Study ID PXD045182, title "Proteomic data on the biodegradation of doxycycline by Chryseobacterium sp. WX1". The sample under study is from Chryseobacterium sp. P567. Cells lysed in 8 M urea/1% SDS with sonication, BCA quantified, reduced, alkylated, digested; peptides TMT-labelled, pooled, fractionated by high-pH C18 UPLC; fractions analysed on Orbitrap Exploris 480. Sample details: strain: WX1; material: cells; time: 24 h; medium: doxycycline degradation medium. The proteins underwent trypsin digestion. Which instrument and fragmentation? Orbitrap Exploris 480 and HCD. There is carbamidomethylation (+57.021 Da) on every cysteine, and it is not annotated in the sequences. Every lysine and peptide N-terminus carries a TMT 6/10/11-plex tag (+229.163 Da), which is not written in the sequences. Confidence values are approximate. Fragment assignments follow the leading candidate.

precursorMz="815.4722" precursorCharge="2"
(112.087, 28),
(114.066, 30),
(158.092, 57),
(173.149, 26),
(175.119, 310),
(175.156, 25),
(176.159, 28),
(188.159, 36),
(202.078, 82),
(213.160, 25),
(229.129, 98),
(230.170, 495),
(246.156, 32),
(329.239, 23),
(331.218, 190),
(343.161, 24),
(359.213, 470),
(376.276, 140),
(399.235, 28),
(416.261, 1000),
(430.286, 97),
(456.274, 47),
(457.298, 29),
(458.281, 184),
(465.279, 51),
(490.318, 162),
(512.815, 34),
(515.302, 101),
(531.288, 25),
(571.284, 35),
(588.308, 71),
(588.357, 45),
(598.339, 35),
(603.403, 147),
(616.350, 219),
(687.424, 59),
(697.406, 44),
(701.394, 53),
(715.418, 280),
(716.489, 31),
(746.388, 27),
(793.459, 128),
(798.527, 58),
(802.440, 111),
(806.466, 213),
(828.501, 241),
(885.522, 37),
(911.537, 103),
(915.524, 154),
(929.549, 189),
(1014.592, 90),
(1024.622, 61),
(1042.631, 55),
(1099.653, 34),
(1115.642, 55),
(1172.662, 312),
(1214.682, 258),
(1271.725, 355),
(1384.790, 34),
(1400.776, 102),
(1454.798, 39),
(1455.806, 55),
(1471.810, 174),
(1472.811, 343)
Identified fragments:
112.087: R-NH3 immonium
158.092: y1-NH3
175.119: y1
213.160: internal VL
229.129: y2-NH3
230.170: whole tag
246.156: y2
331.218: a1
343.161: internal IGDG
359.213: b1
399.235: y4-NH3
416.261: y4
430.286: a2
458.281: b2
515.302: b3
531.288: y5
571.284: y6-NH3
588.308: y6
588.357: a4
598.339: b4-H2O
616.350: b4
687.424: a5
697.406: b5-H2O
701.394: y7
715.418: b5
802.440: y8
806.466: precursor-H2O^2+
828.501: b6
911.537: b7-H2O
915.524: y9
929.549: b7
1014.592: y10
1024.622: b8-H2O
1042.631: b8
1099.653: b9
1115.642: y11
1172.662: y12
1214.682: b10
1384.790: b12
Suggested sequence: EVGTVLTIGDGIAR [0.99]
Molecular formula: C68[13C]4H125N18[15N]O23; Monoisotopic mass: 1628.9300 Da; Precursor mass error: -0.1 ppm; Matched intensity: 73%; Bonds covered: 12 of 13; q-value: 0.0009; Observed mass: 1628.930 Da